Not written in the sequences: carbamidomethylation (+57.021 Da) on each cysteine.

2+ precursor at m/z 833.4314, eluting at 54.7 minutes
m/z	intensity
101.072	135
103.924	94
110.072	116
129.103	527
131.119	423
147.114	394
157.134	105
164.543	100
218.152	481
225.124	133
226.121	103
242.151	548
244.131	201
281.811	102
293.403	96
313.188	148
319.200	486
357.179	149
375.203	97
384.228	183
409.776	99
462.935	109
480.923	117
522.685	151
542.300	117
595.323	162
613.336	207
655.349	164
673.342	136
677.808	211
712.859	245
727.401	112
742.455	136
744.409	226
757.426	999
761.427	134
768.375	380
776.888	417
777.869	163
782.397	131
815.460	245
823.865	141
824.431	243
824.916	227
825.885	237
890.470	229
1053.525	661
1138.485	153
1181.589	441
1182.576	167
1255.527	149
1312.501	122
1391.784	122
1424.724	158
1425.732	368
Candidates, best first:
- IQDKQYEQNSLTAK, 99%
Precursor error: +6.8 ppm | Bond coverage: 10 of 13 | Source protein: Rho GTPase-activating protein 29 (ARHGAP29, Q52LW3) | Position in protein: 1080-1093 | Species: Homo sapiens | Order taken from the database: Q8-L11
Marked peaks:
imm(Q) 101.072
y1-H2O 129.103
y1 147.114
y2 218.152
b2-NH3 225.124
b2 242.151
int(DK) 244.131
y3 319.200
b3 357.179
b5-H2O 595.323
b5 613.336
y11++ 655.349
y12++ 712.859
y7 761.427
y13-NH3++ 768.375
y13++ 776.888
p-H2O++ 824.431
p-NH3++ 824.916
y8 890.470
y9 1053.525
y10 1181.589
y12 1424.724

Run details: Origin (species): Homo sapiens. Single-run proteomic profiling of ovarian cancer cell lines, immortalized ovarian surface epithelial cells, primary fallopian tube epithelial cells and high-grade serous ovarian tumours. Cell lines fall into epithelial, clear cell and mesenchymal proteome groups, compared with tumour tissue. Conditions of this sample: material: cell line; strain: TYKNU. Proteins were proteolysed with trypsin. The technique used to fragment the peptides was HCD.